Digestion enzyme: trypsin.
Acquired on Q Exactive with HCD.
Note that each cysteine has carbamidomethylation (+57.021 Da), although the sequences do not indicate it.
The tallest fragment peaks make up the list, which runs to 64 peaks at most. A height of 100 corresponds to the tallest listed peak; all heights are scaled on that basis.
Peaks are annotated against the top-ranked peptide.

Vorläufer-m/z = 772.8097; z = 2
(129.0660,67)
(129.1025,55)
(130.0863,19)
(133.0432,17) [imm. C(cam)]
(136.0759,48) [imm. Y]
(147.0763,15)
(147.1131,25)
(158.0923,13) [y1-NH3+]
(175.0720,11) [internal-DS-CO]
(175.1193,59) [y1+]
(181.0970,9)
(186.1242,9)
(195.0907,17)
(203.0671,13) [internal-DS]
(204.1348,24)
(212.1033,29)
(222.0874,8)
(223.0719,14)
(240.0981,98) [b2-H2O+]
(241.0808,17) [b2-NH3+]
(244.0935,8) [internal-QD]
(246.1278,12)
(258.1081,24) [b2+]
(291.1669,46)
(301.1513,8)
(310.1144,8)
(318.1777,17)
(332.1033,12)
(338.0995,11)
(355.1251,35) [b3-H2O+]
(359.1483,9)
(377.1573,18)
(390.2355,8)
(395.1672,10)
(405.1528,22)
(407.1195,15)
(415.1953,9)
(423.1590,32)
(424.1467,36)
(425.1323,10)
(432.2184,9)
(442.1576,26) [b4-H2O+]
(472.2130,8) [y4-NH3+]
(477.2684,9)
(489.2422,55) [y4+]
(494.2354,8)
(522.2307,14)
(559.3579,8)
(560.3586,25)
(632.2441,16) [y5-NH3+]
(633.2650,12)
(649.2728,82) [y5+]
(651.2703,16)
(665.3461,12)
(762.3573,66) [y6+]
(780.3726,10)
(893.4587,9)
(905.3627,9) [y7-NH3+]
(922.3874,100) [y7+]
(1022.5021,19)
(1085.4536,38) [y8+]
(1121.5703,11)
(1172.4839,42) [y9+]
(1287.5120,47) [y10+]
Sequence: EQDSYCLCANER
How sure: confident, 99%
Formula: C60H93N19O25S2; Calculated monoisotopic mass: 1543.6031 Da; Precursor error: +1.1 ppm; Matched intensity: 53%; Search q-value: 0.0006; Measured neutral mass: 1543.605 Da; Order not fixed by the main ion series: E1-Q2, A9-E11